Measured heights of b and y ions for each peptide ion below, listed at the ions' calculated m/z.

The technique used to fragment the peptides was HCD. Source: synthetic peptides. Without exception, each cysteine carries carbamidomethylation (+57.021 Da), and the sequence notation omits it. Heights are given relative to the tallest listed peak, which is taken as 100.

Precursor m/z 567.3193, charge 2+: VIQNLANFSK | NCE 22
{147.11, 5} "y1"
{213.16, 74} "b2"
{234.14, 12} "y2"
{340.19, 1} "y6²⁺"
{341.22, 31} "b3"
{381.21, 10} "y3"
{397.21, 1} "y7²⁺"
{455.26, 11} "b4"
{461.24, 100} "y8²⁺"
{495.26, 21} "y4"
{517.79, 29} "y9²⁺"
{566.29, 59} "y5"
{568.35, 19} "b5"
{639.38, 5} "b6"
{679.38, 15} "y6"
{753.43, 2} "b7"
{793.42, 53} "y7"
{900.49, 3} "b8"
{921.48, 95} "y8"
{987.53, 1} "b9"
{1034.56, 4} "y9"

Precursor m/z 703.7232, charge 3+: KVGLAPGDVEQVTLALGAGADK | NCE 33
{147.11, 9} "y1"
{228.17, 2} "b2"
{262.14, 19} "y2"
{285.19, 3} "b3"
{333.18, 10} "y3"
{369.71, 5} "b8²⁺"
{390.20, 31} "y4"
{398.28, 16} "b4"
{419.25, 5} "b9²⁺"
{461.24, 22} "y5"
{469.31, 52} "b5"
{483.77, 10} "b10²⁺"
{518.26, 100} "y6"
{547.80, 14} "b11²⁺"
{597.33, 7} "b12²⁺"
{631.34, 68} "y7"
{647.85, 14} "b13²⁺"
{702.38, 88} "y8"
{738.41, 32} "b8"
{815.46, 42} "y9"
{820.93, 3} "y17²⁺"
{837.48, 34} "b9"
{856.45, 2} "y18²⁺"
{916.51, 80} "y10"
{966.53, 30} "b10"
{1015.58, 22} "y11"
{1094.58, 31} "b11"
{1143.64, 6} "y12"
{1193.65, 7} "b12"
{1272.68, 3} "y13"
{1294.70, 4} "b13"

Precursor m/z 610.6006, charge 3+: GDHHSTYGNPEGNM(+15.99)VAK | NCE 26
{147.11, 3} "y1"
{218.15, 2} "y2"
{310.11, 1} "b3"
{399.66, 4} "b7²⁺"
{428.17, 7} "b8²⁺"
{431.21, 100} "y8²⁺"
{447.17, 2} "b4"
{485.19, 42} "b9²⁺"
{488.23, 4} "y9²⁺"
{533.72, 5} "b10²⁺"
{534.21, 5} "b5"
{578.30, 2} "y5"
{598.24, 8} "b11²⁺"
{635.32, 20} "y6"
{764.36, 10} "y7"
{798.32, 5} "b7"
{806.83, 1} "b15²⁺"
{842.34, 1} "b16²⁺"
{855.34, 8} "b8"
{861.41, 38} "y8"
{969.38, 30} "b9"
{975.46, 1} "y9"
{1032.48, 2} "y10"